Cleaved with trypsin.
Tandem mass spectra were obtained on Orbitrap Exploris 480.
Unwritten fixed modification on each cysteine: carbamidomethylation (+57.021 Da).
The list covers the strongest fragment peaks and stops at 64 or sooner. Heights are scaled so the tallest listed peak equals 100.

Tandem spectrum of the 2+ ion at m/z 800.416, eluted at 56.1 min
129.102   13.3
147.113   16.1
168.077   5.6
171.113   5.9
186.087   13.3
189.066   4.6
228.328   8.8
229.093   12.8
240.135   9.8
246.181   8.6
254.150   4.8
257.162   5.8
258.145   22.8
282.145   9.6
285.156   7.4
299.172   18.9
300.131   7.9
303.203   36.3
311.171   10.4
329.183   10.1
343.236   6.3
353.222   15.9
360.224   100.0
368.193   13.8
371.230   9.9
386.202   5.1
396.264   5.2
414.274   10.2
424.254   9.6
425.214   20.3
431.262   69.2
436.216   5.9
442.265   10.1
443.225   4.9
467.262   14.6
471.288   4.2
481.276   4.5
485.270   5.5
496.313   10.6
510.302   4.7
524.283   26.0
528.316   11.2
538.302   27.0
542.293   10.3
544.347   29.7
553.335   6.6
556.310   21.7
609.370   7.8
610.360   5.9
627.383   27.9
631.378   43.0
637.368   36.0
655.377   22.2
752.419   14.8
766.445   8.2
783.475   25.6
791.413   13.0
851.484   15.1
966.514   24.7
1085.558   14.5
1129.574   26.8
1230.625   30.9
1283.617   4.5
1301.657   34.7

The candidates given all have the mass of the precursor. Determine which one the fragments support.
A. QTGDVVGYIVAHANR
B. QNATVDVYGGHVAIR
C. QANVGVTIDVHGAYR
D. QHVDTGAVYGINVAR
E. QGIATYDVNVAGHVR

E, peptide QGIATYDVNVAGHVR. A count of matched b and y ions gives 0 for A, 0 for B, 0 for C, 0 for D and 8 for E.

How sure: secure, 99%
Explained peaks: {"168.077": "b2-H2O+", "186.087": "b2+", "257.162": "y2-NH3+", "282.145": "b3-NH3+", "285.156": "int. NVA", "299.172": "b3+", "752.419": "y7+", "791.413": "prec-H2O++", "851.484": "y8+", "966.514": "y9+", "1129.574": "y10+", "1230.625": "y11+", "1301.657": "y12+"}